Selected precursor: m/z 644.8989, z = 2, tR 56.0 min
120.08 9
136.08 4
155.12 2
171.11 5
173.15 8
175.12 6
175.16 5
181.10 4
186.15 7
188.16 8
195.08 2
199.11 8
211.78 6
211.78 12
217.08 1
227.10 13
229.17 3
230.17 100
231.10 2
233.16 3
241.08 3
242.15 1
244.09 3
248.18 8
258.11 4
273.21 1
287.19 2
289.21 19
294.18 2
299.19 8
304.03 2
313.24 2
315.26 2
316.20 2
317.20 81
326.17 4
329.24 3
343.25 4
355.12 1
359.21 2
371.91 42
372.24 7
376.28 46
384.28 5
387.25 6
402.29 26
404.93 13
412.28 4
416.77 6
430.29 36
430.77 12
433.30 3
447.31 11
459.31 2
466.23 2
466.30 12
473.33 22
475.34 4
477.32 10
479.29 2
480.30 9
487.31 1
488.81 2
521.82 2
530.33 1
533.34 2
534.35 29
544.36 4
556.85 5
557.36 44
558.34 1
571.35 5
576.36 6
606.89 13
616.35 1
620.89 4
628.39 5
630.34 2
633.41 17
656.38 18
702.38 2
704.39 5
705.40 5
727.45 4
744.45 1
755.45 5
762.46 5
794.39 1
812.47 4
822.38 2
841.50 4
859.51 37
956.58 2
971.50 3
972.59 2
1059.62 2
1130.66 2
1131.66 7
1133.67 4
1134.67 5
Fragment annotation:
376.28	y1 +K(+229.16)
477.32	y2 +T
534.35	y3 +G
633.41	y4 +V
762.46	y5 +E
859.51	y6 +P
972.59	y7 +L
317.20	b1 +(+229.16)-S
430.29	b2 +L
656.38	b4 +PE
755.45	b5 +V
812.47	b6 +G
459.31	y2-18
744.45	y5-18
841.50	y6-18
412.28	b2-18
289.21	a1
402.29	a2
628.39	a4
727.45	a5
326.17	internal PEV
230.17	tag ion
First choice: (+229.16)-SLPEVGTK(+229.16)
How sure: confident
Molecular formula: C52[13C]8H103N11[15N]2O17; Theoretical neutral mass: 1287.7804 Da; Intensity explained: 51%; Bonds covered: 7 of 7; Source protein: Glycine cleavage system H protein, mitochondrial (Gcsh, Q91WK5); Protein positions: 83-90; Cleavage: one end was not made by the enzyme; Residues the ladder does not order: none

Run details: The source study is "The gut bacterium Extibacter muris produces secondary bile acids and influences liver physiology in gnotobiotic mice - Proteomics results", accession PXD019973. This one is from Mus musculus. Conditions of this sample: material: liver. Proteins were cut into peptides with trypsin. Note that the instrument was Q Exactive HF.